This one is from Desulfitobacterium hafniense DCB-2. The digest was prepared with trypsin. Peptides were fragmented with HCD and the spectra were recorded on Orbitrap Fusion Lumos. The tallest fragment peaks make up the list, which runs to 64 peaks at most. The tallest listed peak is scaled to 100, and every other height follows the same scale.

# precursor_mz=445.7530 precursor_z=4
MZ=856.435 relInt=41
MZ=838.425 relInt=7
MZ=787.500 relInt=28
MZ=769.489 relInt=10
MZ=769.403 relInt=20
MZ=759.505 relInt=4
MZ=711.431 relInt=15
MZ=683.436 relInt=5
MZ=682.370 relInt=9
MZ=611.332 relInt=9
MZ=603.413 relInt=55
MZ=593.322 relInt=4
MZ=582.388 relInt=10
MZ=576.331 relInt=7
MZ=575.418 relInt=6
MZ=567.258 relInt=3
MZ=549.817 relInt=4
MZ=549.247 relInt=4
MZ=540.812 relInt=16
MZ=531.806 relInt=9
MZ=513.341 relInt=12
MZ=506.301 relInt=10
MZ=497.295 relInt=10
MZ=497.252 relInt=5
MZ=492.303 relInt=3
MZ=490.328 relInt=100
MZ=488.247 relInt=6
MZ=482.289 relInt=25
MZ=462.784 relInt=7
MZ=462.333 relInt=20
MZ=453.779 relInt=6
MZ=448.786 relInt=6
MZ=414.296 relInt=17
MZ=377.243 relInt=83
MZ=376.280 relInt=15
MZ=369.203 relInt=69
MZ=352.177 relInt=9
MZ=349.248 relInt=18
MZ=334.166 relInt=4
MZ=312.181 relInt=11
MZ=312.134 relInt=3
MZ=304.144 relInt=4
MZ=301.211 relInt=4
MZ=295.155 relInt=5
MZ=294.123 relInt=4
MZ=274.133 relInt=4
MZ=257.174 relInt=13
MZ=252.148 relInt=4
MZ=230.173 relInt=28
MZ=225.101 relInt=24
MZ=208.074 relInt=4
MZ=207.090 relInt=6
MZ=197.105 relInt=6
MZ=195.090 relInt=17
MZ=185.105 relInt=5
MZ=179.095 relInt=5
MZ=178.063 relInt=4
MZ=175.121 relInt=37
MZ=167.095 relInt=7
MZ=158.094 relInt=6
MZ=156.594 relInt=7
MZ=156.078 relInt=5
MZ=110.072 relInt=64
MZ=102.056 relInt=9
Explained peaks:
102.06	Imm-E
110.07	Imm-H
156.59	y(2)++
158.09	y(1)-NH3
167.10	internal GH-CO
175.12	y(1)
185.11	y(3)++
195.09	internal GH
197.11	internal SH-CO
207.09	internal SH-H2O
225.10	internal SH
230.17	tag ion
294.12	internal SHS-H2O
295.16	y(2)-NH3
312.13	internal SHS
312.18	y(2)
349.25	a(1)
352.18	y(3)-NH3
369.20	y(3)
377.24	b(1)
453.78	b(6)-H2O++
462.33	a(2)
462.78	b(6)++
482.29	y(4)
488.25	y(9)-H2O++
490.33	b(2)
497.25	y(9)++
497.30	b(7)-H2O++
506.30	b(7)++
540.81	b(8)-H2O++
549.82	b(8)++
567.26	internal PSHSSA
575.42	a(3)
576.33	b(9)-H2O++
593.32	y(5)-H2O
603.41	b(3)
611.33	y(5)
682.37	y(6)
759.51	a(5)
769.40	y(7)
769.49	b(5)-H2O
787.50	b(5)
838.43	y(8)-H2O
856.44	y(8)
Proposed peptide: (+229.16)-FLIPSHSSAEIGHR
How sure: high, 99%
Not ruled out: nothing close
Calculated monoisotopic mass: 1778.9631 Da | Bond coverage: 12 of 13 | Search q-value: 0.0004 | From protein: Nicotinate-nucleotide--dimethylbenzimidazole phosphoribosyltransferase (cobT, B8G2F3) | Observed mass: 1778.983 Da | Specificity: one end was not made by the enzyme | Order not shown by the fragments: P4-S5